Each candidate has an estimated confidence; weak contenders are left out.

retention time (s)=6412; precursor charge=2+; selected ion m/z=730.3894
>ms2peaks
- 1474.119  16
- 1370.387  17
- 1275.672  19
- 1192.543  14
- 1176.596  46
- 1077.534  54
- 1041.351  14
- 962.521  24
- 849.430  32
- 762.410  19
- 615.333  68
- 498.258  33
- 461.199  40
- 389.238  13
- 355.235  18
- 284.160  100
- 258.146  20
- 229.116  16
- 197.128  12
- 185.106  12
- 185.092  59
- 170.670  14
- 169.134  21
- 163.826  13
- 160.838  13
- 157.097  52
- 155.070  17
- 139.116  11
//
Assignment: not identified
Neutral mass: 1458.764 Da

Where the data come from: For digestion, trypsin was used. How were the spectra acquired? On Q Exactive, using HCD.